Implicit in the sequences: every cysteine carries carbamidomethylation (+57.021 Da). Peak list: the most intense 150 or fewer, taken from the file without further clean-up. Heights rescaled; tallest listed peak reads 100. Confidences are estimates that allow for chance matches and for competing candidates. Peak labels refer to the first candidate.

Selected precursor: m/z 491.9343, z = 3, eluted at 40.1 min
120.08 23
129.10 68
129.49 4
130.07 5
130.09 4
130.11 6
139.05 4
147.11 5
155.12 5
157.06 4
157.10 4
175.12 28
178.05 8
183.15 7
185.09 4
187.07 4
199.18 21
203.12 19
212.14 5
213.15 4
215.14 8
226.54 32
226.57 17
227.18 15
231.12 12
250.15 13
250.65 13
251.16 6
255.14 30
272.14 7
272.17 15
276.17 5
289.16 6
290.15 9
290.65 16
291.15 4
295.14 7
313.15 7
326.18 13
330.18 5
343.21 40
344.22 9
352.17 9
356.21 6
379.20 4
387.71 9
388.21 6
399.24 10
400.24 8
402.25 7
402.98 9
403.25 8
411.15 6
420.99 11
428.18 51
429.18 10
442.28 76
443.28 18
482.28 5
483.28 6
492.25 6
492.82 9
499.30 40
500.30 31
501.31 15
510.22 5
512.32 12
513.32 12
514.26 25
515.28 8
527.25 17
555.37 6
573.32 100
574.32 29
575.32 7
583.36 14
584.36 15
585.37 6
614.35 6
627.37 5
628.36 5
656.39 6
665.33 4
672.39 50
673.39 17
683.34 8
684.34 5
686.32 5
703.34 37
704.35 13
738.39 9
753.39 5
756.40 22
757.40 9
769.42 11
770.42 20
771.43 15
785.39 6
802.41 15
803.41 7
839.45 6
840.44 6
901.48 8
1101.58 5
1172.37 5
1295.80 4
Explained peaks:
ion	m/z
y5	573.32
y4	442.28
int(PSQD)	428.18
y6	672.39
y3	343.21
b6	703.34
y2-17	255.14
y5+i	574.32
y1	175.12
imm. F	120.08
y4+i	443.28
int(PSQDV)	527.25
y6+i	673.39
b7	802.41
y2	272.17
b6+i	704.35
y3-17	326.18
int(PSQD)+i	429.18
b6(2+)	352.17
y3+i	344.22
b8	901.48
y5+2i	575.32
int(PSQ)	313.15
int(PSQ-18)	295.14
b7+i	803.41
b7-17	785.39
b2	276.17
b6-17	686.32
int(VVM)	330.18
y10	1101.58
Candidate: FKPSQDVVMVAPR (firm, 98%)
Modifications: none; Monoisotopic mass: 1472.7810 Da; Protein match: Acetohydroxy-acid reductoisomerase (FOMPIDRAFT_1028183, S8G0C6); Residues: 124-136; Order not shown by the fragments: F1-K2, S4-D6

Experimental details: Biological source: Fomitopsis pinicola. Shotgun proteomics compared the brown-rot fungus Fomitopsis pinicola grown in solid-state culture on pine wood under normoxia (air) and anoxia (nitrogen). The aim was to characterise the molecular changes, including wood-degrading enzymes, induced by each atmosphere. Enzymatic digestion was performed using trypsin. What were the spectra measured on? Orbitrap Exploris 480.